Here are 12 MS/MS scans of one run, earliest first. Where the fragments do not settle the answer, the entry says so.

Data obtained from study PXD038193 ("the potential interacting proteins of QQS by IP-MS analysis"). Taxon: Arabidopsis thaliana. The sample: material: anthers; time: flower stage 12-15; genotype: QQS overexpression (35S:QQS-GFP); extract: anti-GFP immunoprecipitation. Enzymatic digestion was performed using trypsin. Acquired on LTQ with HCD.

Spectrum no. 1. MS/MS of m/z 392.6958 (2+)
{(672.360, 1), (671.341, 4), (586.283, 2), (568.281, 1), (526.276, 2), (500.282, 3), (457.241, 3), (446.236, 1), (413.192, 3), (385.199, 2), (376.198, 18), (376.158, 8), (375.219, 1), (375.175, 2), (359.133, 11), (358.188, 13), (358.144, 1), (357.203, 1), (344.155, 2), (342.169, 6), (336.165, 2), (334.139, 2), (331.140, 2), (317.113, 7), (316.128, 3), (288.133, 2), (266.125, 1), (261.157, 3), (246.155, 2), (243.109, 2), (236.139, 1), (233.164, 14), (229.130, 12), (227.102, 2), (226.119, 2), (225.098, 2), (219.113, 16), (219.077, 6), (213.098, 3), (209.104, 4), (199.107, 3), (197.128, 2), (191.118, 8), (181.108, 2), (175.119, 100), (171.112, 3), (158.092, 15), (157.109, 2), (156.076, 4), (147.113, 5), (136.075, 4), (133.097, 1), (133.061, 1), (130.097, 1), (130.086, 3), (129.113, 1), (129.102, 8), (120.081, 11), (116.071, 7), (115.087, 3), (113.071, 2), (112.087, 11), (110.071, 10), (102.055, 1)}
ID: TPELTSH
Match confidence: very likely, 90%
Elemental formula: C33H53N9O13
Neutral mass: 783.377 Da
Termini: one end was not made by the enzyme
Explained peaks: y1 (156.076) | y2 (243.109) | y3 (344.155) | y4 (457.241) | y5 (586.283) | y6^2 (342.169) | b2 (199.107) | y2-H2O (225.098) | a2 (171.112) | immonium E (102.055) | immonium H (110.071)

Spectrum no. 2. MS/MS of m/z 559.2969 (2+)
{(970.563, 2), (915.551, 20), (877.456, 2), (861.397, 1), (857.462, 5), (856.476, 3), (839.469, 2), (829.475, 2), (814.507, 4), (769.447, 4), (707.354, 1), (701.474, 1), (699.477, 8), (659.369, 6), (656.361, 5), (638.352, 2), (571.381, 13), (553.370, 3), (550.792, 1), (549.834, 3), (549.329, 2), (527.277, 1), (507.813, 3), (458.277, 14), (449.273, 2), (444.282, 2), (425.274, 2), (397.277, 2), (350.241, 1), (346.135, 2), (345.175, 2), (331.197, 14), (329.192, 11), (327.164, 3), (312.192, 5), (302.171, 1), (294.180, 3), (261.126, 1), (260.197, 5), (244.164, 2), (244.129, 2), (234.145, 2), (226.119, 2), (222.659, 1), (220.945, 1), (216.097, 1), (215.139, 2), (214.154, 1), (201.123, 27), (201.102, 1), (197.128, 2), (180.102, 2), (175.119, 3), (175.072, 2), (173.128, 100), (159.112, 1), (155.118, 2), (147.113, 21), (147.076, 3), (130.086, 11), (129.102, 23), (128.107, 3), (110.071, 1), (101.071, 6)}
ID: SSNGLSQIPSK
Match confidence: near certain, 99%
Elemental formula: C46H80N14O18
Neutral mass: 1116.579 Da
Termini: one end was not made by the enzyme
Explained peaks: y1 (147.113) | y2 (234.145) | y3 (331.197) | y4 (444.282) | y6 (659.369) | y8 (829.475) | b2 (175.072) | b4 (346.135) | y1-H2O (129.102) | y1-NH3 (130.086) | a2 (147.076) | immonium Q (101.071)

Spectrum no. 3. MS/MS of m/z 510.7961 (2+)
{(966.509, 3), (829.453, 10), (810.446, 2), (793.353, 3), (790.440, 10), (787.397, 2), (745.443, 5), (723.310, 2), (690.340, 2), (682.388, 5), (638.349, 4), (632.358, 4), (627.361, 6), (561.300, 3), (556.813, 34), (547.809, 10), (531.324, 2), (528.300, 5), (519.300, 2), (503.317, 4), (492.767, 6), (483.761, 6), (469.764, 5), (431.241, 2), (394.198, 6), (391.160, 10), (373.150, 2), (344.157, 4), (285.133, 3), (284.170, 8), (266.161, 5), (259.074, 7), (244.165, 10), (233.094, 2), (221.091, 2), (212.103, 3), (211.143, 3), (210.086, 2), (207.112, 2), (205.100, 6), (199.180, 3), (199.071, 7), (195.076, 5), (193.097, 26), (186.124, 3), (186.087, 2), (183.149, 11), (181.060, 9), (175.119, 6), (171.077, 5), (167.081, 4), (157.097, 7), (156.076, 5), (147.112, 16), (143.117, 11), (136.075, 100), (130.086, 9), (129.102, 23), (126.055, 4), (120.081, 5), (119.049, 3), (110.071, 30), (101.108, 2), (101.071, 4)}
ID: PIQNPNIPK
Match confidence: toss-up, 55%
Neutral mass: 1019.578 Da
Explained peaks: y1 (147.112) | y2 (244.165) | y6 (682.388) | y7 (810.446) | b2 (211.143) | y1-H2O (129.102) | y1-NH3 (130.086) | a2 (183.149) | immonium Q (101.071) | immonium K (101.108)

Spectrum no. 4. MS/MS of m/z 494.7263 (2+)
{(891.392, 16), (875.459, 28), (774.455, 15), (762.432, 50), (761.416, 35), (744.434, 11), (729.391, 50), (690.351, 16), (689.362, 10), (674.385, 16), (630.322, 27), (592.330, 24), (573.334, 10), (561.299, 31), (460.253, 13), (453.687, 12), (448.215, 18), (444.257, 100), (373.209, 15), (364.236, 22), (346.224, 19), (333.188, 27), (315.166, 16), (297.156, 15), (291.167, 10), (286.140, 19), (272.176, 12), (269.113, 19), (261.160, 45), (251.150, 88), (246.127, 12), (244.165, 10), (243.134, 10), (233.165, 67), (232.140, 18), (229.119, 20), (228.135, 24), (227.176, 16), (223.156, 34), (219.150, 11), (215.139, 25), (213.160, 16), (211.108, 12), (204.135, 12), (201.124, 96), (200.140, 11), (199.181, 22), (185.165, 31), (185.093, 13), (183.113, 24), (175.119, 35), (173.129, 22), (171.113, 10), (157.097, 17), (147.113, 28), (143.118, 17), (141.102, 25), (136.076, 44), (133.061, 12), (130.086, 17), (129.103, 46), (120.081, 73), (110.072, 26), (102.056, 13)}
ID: PSYMFTDK
Match confidence: long shot, 25%
Neutral mass: 987.438 Da
Explained peaks: y1 (147.113) | y7 (891.392) | b2 (185.093) | y1-H2O (129.103) | y1-NH3 (130.086) | a2 (157.097) | immonium F (120.081) | immonium Y (136.076)

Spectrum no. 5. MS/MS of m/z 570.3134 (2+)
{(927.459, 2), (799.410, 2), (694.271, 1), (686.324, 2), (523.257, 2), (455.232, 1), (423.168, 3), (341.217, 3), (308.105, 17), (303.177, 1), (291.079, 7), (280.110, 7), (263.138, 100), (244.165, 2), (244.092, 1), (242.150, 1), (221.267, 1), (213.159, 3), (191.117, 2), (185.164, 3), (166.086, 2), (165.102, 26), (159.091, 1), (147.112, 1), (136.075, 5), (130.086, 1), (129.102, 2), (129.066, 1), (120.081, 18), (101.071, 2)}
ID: VLQLYGYGAR
Match confidence: very likely, 90%
Elemental formula: C53H82N14O14
Neutral mass: 1138.612 Da
Termini: one end was not made by the enzyme
Explained peaks: y3 (303.177) | y5 (523.257) | y6 (686.324) | y7 (799.410) | y8 (927.459) | b2 (213.159) | b3 (341.217) | a2 (185.164) | immonium Q (101.071) | immonium Y (136.075)

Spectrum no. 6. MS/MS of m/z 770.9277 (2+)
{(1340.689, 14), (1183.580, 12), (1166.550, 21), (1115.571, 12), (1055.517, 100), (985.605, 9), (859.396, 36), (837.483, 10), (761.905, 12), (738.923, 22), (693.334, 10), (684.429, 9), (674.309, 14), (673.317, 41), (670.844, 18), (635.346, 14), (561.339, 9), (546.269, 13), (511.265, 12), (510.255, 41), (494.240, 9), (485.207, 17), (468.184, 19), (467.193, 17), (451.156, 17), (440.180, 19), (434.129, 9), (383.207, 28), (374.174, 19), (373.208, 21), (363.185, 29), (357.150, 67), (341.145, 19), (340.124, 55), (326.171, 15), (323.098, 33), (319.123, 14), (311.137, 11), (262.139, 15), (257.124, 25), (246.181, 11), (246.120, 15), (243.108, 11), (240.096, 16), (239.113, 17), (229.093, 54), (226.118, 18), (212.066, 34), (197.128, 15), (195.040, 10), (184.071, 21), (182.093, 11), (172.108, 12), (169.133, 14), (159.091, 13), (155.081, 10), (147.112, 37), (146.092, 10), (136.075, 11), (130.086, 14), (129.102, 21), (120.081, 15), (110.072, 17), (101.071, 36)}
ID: GLTHM(+15.99)TVTPLDLVK
Match confidence: toss-up, 60%
Neutral mass: 1539.841 Da
Explained peaks: y1 (147.112) | y2 (246.181) | y6 (684.429) | y11^2 (635.346) | y1-H2O (129.102) | y1-NH3 (130.086) | prec-CH4SO^2 (738.923) | immonium H (110.072)

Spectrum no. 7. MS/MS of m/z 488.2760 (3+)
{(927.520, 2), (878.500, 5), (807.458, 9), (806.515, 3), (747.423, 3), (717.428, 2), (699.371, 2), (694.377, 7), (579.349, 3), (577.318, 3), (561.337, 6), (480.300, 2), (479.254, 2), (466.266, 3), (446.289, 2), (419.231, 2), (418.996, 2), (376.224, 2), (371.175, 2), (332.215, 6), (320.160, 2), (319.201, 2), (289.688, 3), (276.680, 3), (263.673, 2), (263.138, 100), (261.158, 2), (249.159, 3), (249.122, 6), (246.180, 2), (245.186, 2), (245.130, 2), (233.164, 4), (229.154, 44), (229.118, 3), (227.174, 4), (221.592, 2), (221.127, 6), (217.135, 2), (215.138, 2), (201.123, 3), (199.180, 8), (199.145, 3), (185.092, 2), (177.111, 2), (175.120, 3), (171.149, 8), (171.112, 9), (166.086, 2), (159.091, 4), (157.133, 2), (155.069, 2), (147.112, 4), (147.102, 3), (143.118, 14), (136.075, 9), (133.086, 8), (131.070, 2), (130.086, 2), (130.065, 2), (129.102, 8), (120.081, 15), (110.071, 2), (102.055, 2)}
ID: VVTFAPTGLTTEVK
Match confidence: likely, 65%
Neutral mass: 1461.806 Da
Explained peaks: y1 (147.112) | y2 (246.180) | y5 (577.318) | y7 (747.423) | b2 (199.145) | y1-H2O (129.102) | y1-NH3 (130.086) | y2-NH3 (229.154) | y9-H2O (927.520) | a2 (171.149) | internal TFA (320.160) | immonium E (102.055) | immonium F (120.081)

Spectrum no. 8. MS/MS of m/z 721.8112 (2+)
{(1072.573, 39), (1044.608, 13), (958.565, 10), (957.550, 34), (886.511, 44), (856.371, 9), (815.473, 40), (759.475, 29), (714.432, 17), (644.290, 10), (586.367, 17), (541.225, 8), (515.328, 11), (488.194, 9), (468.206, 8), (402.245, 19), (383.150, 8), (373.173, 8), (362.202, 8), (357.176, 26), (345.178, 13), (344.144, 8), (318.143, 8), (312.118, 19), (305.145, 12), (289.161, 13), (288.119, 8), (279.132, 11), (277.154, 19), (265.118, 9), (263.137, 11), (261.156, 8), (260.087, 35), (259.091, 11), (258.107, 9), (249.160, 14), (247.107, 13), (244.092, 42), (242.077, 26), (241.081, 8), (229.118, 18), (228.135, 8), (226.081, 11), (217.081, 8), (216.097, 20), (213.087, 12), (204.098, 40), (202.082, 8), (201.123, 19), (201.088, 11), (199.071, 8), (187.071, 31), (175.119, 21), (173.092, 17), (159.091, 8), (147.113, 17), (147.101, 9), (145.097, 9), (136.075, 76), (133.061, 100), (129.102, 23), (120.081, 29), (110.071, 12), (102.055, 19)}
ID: NELSEAMAEYTAN
Match confidence: near certain, 99%
Elemental formula: C59H91N15O25S
Neutral mass: 1441.608 Da
Termini: one end was not made by the enzyme
Explained peaks: y1 (133.061) | y2 (204.098) | y3 (305.145) | y4 (468.206) | b2 (244.092) | b3 (357.176) | b6 (644.290) | y2-NH3 (187.071) | y3-NH3 (288.119) | b2-H2O (226.081) | a2 (216.097) | immonium E (102.055) | immonium Y (136.075)

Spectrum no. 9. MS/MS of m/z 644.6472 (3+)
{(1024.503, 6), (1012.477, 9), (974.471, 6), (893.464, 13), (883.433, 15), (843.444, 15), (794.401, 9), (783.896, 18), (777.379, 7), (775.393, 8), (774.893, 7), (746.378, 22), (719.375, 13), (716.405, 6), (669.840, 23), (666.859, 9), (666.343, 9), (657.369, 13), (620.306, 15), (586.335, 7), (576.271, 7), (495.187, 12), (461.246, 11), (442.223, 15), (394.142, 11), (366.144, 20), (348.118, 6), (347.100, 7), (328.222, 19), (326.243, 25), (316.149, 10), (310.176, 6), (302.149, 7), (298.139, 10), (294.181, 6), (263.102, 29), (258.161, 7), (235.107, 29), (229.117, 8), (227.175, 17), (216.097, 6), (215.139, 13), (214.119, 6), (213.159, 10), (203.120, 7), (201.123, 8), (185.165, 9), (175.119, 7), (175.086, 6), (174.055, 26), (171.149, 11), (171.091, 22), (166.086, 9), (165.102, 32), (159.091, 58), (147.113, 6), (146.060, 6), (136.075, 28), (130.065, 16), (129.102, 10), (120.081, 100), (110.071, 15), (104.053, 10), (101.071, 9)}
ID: FW(+31.99)EVVNLEHGIDQTGR
Match confidence: very likely, 90%
Elemental formula: C85H126N24O28
Neutral mass: 1930.920 Da
Explained peaks: y1 (175.119) | y4 (461.246) | y5 (576.271) | y7 (746.378) | y8 (883.433) | y8^2 (442.223) | y9 (1012.477) | y11^2 (620.306) | y12^2 (669.840) | y13^2 (719.375) | y14^2 (783.896) | b2 (366.144) | b3 (495.187) | y14-H2O^2 (774.893) | internal EV-CO (201.123) | internal VN (214.119) | internal EV (229.117) | internal W(+31.99)E (348.118) | immonium Q (101.071) | immonium H (110.071) | immonium F (120.081) | immonium W (159.091) | y14-H2O^2 isotope (775.393)

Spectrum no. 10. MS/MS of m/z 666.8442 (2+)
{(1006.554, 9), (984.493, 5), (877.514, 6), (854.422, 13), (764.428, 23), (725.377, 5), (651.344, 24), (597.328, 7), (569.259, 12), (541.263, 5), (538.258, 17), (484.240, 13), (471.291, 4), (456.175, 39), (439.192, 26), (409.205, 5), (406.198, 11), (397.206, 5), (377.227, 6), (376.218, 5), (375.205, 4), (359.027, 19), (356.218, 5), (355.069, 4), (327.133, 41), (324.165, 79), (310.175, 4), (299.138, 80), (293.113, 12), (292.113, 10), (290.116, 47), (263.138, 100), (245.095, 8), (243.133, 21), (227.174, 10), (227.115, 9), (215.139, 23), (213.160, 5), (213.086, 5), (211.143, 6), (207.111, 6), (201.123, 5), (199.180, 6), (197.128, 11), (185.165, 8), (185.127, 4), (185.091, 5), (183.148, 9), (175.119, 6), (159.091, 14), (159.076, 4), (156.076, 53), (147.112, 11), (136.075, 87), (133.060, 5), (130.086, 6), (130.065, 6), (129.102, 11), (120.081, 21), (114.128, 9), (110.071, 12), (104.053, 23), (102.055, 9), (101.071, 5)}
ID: YYEIILVDPAH
Match confidence: near certain, 99%
Elemental formula: C64H93N13O18
Neutral mass: 1331.674 Da
Termini: one end was not made by the enzyme
Explained peaks: y1 (156.076) | y2 (227.115) | y3 (324.165) | y4 (439.192) | y5 (538.258) | y6 (651.344) | y7 (764.428) | y8 (877.514) | y9 (1006.554) | b2 (327.133) | b3 (456.175) | b4 (569.259) | a2 (299.138) | a4 (541.263) | internal DP-CO (185.091) | internal LV-CO (185.165) | internal II-CO (199.180) | internal DP (213.086) | internal LV (213.160) | internal EI-CO (215.139) | internal II (227.174) | internal EI (243.133) | internal YE (293.113) | internal EII (356.218) | internal YEI (406.198) | immonium E (102.055) | immonium H (110.071) | immonium Y (136.075)

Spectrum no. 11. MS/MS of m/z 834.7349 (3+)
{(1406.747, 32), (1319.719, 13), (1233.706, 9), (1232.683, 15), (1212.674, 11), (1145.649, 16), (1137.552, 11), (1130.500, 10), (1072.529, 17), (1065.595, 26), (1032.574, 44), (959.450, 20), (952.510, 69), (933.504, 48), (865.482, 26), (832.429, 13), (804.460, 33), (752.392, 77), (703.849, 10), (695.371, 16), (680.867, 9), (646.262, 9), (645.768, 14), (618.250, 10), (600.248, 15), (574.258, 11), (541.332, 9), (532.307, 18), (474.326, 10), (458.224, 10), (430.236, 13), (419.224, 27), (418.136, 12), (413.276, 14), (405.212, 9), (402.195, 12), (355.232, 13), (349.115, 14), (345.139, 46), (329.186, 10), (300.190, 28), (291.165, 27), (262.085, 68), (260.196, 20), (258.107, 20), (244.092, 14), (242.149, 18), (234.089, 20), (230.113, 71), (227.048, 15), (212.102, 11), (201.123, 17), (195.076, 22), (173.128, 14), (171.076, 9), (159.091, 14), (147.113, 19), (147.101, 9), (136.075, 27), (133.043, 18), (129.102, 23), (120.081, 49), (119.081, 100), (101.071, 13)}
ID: TQDIDDKEANC(+57.02)FLSLGYIQGSK
Match confidence: near certain, 99%
Elemental formula: C107H168N28O39S
Neutral mass: 2501.183 Da
Termini: one end was not made by the enzyme
Explained peaks: y1 (147.113) | y3 (291.165) | y4 (419.224) | y5 (532.307) | y6 (695.371) | y7 (752.392) | y8 (865.482) | y9 (952.510) | y10 (1065.595) | b2 (230.113) | b3 (345.139) | b4 (458.224) | b10 (1130.500) | b11^2 (645.768) | y1-H2O (129.102) | y4-NH3 (402.195) | b2-H2O (212.102) | internal YIQ (405.212) | immonium Q (101.071) | immonium F (120.081) | immonium C(cam) (133.043) | immonium Y (136.075)

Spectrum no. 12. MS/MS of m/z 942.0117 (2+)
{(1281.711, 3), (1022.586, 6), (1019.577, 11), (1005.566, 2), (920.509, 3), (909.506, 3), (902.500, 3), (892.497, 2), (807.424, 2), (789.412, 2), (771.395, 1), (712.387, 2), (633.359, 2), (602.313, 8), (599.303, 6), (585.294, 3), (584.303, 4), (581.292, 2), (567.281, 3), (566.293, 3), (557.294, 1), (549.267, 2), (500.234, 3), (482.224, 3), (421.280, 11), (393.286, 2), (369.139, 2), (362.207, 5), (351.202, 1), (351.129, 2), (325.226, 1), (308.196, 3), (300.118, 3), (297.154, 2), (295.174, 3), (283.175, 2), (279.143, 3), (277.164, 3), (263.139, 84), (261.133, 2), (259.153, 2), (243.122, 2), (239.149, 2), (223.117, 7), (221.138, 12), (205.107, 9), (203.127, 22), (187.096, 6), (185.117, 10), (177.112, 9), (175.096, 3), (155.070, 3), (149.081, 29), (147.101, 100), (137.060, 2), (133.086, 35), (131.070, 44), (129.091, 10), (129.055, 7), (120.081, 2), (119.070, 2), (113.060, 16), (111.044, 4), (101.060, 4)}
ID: ATTTNLPPLLPDSSIVPF
Match confidence: likely, 75%
Neutral mass: 1882.009 Da
Explained peaks: y2 (263.139) | y3 (362.207) | y12 (1281.711) | b6 (602.313) | b9 (909.506) | b10 (1022.586) | b6-H2O (584.303) | b10-NH3 (1005.566) | internal PDS (300.118) | internal LPP (308.196) | internal LPPL (421.280) | internal PDSSI (500.234) | internal PDSSIV (599.303) | internal PPLLPD (633.359) | immonium F (120.081)